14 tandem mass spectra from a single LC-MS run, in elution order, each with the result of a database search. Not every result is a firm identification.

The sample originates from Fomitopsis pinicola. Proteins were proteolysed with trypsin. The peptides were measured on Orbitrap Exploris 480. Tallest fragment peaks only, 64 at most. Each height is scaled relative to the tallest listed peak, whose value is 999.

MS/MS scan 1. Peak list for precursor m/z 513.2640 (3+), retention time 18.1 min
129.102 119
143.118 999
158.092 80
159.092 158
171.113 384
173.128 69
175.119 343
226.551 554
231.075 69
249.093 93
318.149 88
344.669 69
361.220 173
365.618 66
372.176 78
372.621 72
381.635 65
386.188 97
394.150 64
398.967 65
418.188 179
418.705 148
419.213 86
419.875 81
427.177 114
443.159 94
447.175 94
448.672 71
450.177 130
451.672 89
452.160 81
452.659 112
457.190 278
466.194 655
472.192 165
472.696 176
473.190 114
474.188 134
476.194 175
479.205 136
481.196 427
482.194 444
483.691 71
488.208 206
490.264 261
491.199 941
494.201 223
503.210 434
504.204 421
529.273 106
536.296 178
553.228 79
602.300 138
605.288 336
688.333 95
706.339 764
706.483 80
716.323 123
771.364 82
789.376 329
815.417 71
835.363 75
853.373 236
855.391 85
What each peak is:
158.092,y1-NH3
159.092,W immonium
175.119,y1
418.705,b6²⁺
536.296,b4
602.300,y6
815.417,y8
Ranking:
#1 RIEHWNVAGNQGR as its M+1 isotope (0.55)
#2 other (0.45)

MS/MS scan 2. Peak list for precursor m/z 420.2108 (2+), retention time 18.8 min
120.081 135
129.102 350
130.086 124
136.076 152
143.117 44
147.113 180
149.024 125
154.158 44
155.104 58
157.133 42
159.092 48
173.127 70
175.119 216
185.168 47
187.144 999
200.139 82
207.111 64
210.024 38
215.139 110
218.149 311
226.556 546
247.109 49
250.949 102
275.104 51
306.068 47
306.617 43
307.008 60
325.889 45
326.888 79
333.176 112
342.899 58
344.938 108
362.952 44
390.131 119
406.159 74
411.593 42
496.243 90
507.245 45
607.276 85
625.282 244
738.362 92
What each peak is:
129.102,y1-H2O
130.086,y1-NH3
136.076,Y immonium
147.113,y1
187.144,a2
200.139,y2-H2O
215.139,b2
218.149,y2
333.176,y3
496.243,y4
507.245,b4
607.276,y5-H2O
625.282,y5
738.362,y6
Ranking:
#1 TLEYDAK (0.99)
Matched intensity: 55%

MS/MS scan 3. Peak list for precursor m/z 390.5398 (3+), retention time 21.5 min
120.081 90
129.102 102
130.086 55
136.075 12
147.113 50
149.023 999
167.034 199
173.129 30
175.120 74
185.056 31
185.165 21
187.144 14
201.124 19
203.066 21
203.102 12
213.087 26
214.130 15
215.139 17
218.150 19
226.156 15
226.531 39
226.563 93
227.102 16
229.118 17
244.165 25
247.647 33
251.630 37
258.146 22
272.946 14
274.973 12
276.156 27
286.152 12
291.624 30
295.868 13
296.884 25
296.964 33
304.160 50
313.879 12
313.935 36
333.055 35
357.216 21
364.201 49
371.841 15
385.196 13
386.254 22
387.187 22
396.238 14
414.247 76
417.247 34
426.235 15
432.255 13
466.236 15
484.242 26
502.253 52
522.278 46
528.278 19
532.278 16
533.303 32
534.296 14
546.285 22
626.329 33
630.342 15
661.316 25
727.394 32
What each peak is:
129.102,y1-H2O
130.086,y1-NH3
147.113,y1
203.066,a2
226.156,y2-H2O
244.165,y2
251.630,y4²⁺
364.201,y6²⁺
484.242,y4-H2O
502.253,y4
630.342,y5
727.394,y6
Ranking:
#1 DDLVPKEEPK (0.75)
#2 other (0.25)

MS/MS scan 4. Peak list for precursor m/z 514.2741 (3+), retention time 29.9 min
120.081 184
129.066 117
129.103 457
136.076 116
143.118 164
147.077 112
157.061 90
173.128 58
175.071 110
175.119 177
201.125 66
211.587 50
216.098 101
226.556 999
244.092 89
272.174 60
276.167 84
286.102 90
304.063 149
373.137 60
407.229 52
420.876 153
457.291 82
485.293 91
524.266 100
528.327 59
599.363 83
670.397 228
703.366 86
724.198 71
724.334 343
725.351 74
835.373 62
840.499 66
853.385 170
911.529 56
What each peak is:
175.119,y1
216.098,a2
244.092,b2
272.174,y2
373.137,b3
457.291,y4
528.327,y5
599.363,y6
670.397,y7
840.499,y9
911.529,y10
Ranking:
#1 NEESLGAGIAAAGKPR (0.99)
Matched intensity: 21%

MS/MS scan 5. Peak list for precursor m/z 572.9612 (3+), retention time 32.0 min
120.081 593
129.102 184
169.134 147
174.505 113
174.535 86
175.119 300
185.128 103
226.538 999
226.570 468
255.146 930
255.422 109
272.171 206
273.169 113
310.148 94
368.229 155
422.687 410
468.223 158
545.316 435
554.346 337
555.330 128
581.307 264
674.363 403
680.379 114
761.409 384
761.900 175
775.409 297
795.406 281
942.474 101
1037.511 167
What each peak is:
120.081,F immonium
175.119,y1
310.148,b3
468.223,b5
545.316,y5
581.307,b6
674.363,y6
680.379,b7
775.409,y7
795.406,b8
942.474,b9
1037.511,y9
Ranking:
#1 TAHSAIVDFTEGGQKR (0.99)
Matched intensity: 39%

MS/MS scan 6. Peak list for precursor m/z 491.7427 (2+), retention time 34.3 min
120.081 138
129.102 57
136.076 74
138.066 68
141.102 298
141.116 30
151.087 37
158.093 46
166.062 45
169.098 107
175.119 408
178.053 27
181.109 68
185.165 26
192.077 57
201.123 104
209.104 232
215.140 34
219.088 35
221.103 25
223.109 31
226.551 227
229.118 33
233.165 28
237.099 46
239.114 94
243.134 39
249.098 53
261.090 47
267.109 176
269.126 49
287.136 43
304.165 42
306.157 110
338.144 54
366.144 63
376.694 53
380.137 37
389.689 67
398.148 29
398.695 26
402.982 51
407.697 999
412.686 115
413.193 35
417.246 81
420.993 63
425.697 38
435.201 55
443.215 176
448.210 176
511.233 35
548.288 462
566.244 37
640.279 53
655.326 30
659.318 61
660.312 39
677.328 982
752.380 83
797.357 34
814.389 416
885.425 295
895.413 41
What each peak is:
141.102,a2
151.087,b2-H2O
158.093,y1-NH3
169.098,b2
175.119,y1
181.109,internal-AH-CO
209.104,internal-AH
215.140,internal-IE-CO
239.114,internal-HE-CO
243.134,internal-IE
249.098,internal-HE-H2O
261.090,internal-EM
267.109,internal-HE
287.136,y2-NH3
304.165,y2
306.157,b3
338.144,internal-AHE
380.137,internal-HEM-H2O
398.148,internal-HEM
398.695,y6-H2O²⁺
407.697,y6²⁺
417.246,y3
435.201,b4
443.215,y7²⁺
511.233,internal-HEMI
548.288,y4
566.244,b5
659.318,y5-H2O
677.328,y5
797.357,y6-NH3
814.389,y6
885.425,y7
Ranking:
#1 PAHEMIER (0.99)
Matched intensity: 74%

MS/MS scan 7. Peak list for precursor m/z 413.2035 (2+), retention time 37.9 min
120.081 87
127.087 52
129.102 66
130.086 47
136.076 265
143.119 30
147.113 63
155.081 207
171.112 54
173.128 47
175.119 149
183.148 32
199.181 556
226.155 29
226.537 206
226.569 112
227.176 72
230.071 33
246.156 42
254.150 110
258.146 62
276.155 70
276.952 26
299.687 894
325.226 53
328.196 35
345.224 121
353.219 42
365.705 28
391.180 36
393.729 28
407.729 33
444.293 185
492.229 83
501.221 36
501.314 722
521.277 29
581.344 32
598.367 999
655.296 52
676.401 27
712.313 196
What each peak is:
129.102,y1-H2O
130.086,y1-NH3
136.076,Y immonium
143.119,a2
147.113,y1
171.112,b2
258.146,y2-H2O
276.155,y2
391.180,y3
492.229,y4
655.296,y5
712.313,y6
Ranking:
#1 LGYTDEK (0.95)
Matched intensity: 17%

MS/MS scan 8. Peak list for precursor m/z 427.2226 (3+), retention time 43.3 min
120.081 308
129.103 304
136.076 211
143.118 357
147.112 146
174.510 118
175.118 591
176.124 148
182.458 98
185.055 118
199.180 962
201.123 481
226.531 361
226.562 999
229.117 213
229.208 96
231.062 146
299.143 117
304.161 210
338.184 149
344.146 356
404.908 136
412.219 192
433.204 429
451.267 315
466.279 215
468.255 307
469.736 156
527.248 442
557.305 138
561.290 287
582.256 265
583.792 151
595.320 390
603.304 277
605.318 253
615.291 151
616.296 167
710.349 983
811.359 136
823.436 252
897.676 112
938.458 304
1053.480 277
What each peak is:
129.103,y1-H2O
136.076,Y immonium
147.112,y1
199.180,a2
344.146,internal-LDD
412.219,y6²⁺
466.279,y3
469.736,y7²⁺
527.248,y8²⁺
583.792,y9²⁺
595.320,y4
710.349,y5
823.436,y6
938.458,y7
1053.480,y8
Ranking:
#1 LLDDLDEYRK (0.70)
#2 LIDDLDEYRK (0.25)
Leucine and isoleucine cannot be told apart here.

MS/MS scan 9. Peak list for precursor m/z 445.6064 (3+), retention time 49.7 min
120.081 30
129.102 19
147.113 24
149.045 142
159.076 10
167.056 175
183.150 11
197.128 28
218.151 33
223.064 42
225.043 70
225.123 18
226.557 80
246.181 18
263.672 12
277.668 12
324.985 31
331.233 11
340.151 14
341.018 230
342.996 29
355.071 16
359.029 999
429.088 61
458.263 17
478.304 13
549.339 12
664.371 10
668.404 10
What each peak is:
129.102,y1-H2O
147.113,y1
159.076,b2
246.181,y2
277.668,b6²⁺
458.263,y4
668.404,y6
Ranking:
#1 TGVKAPLPLPDVK (0.90)
Matched intensity: 5%

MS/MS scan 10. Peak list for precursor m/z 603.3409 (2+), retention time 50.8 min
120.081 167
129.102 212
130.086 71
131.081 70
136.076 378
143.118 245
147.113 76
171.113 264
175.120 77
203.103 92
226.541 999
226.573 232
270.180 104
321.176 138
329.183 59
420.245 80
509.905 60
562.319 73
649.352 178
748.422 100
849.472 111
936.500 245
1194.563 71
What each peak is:
129.102,y1-H2O
130.086,y1-NH3
143.118,a2
147.113,y1
171.113,b2
270.180,b3
321.176,y3
329.183,internal-VSAA
420.245,y4
562.319,y6
649.352,y7
748.422,y8
849.472,y9
936.500,y10
Ranking:
#1 GLVSTVSAAVSSK (0.99)
Matched intensity: 48%

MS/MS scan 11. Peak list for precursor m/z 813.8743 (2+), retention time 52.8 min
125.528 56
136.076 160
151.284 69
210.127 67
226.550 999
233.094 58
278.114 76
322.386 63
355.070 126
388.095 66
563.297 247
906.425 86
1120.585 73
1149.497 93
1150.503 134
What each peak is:
136.076,Y immonium
278.114,b2
563.297,y5
906.425,y8
1149.497,y10
Ranking:
#1 YNSLDQDVEPGSRF (0.85)
#2 other (0.15)
Matched intensity: 28%

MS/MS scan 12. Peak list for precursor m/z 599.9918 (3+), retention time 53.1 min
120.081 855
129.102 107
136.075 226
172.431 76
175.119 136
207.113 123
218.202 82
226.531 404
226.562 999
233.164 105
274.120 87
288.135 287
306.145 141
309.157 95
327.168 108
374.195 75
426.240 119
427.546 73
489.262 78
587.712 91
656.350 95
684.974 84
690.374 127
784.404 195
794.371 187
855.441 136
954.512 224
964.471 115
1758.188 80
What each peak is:
120.081,F immonium
175.119,y1
288.135,b3-H2O
306.145,b3
327.168,internal-PAGT
656.350,y6
690.374,y15²⁺
784.404,y8
855.441,y9
954.512,y10
Ranking:
#1 GTFIPAGTVVAGAATATHR (0.90)
Matched intensity: 42%

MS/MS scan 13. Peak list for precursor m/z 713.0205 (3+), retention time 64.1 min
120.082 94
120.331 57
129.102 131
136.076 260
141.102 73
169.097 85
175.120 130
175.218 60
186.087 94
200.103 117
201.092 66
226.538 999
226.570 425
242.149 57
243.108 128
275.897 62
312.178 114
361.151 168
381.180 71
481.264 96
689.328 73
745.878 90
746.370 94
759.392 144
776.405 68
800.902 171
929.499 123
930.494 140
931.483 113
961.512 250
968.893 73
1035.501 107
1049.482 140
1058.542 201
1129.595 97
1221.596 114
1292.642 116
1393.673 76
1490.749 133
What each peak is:
136.076,Y immonium
175.120,y1
186.087,b2
243.108,b3
312.178,y2
745.878,y13²⁺
759.392,y6
800.902,y14-H2O²⁺
929.499,y8
1058.542,y9
1221.596,y10
1292.642,y11
1393.673,y12
1490.749,y13
Ranking:
#1 ANGYIQPTAYQ(deam)GIYNAVHR (0.98)
Matched intensity: 34%

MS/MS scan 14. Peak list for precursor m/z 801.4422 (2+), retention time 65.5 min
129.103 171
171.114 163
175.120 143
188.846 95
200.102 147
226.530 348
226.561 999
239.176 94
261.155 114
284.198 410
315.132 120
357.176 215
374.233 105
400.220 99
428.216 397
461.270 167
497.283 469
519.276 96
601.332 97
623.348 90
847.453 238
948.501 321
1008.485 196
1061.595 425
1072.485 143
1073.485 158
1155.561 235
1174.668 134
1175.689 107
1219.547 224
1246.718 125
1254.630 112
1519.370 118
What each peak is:
129.103,y1-H2O
261.155,y2
315.132,internal-DQA
357.176,b3
374.233,y3
400.220,a4
428.216,b4
461.270,y4
623.348,y12²⁺
847.453,y8
948.501,y9
1061.595,y10
1174.668,y11
Ranking:
#1 IDQAILTGE(me)SVSINK (0.85)
#2 other (0.15)
Matched intensity: 37%